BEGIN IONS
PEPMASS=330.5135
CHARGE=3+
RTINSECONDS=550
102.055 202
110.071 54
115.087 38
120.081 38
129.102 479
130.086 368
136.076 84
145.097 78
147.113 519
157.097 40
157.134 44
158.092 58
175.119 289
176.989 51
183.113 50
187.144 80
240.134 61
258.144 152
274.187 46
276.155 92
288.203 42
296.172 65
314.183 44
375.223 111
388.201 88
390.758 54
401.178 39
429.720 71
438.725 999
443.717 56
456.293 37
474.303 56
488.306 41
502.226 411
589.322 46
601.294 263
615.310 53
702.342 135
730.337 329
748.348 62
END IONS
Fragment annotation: {"y1+ +K": 147.113, "y2+ +E": 276.155, "y3+ +V": 375.223, "y6++ +RED": 388.201, "y7++ +T": 438.725, "b5+": 615.310, "y1-H2O+": 129.102, "y1-NH3+": 130.086, "y2-H2O+": 258.144, "y7-H2O++": 429.720, "a2+": 187.144, "int. RED": 401.178, "int. TRED": 502.226, "E immonium": 102.055}
Possible peptides:
#1 LTREDVEK, probability 0.65
#2 ITREDVEK, probability 0.30
These differ only by I and L, which have the same mass.

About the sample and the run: The peptides come from proteins digested with trypsin. Instrument and fragmentation method: Orbitrap Exploris 480, HCD.